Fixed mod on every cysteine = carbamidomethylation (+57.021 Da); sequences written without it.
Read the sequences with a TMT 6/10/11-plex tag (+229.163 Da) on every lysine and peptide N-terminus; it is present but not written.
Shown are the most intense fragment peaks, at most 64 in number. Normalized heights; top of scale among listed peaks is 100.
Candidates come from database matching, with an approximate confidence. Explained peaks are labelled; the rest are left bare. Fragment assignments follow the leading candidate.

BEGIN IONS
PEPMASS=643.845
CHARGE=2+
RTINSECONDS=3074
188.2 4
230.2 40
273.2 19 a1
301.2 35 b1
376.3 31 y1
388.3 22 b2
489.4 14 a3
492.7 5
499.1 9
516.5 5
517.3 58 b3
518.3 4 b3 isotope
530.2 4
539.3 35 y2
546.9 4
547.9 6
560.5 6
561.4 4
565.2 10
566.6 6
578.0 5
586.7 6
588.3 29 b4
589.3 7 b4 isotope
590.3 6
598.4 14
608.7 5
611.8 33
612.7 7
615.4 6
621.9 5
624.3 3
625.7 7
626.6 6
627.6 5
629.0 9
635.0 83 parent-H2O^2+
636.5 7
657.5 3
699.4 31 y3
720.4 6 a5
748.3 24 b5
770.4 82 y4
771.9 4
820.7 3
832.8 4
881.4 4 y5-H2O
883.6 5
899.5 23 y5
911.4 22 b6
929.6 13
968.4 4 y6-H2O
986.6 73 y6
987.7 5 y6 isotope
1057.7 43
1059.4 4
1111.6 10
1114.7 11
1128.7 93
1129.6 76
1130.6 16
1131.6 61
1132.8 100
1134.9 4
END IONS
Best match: ASEACYK (confidence 0.99)
Chemical formula: C50[13C]8H93N11[15N]2O17S
Calculated monoisotopic mass: 1285.6742 Da
Bond coverage: 6 of 6
Protein match: Inositol 5-phosphatase 1 (PAPYR_5966, A0ABQ8UG99)
Location: 206-212
Residues the ladder does not order: none

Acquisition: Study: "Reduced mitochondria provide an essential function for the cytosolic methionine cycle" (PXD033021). The biological material was derived from Paratrimastix pyriformis. The sample: material: cells; tmt channels: differential centrifugation subcellular fractions (LOPIT). Digestion of the proteins employed trypsin. Acquisition details: instrument Orbitrap Fusion, fragmentation CID. The fragment scans are low resolution (about ±0.5 m/z).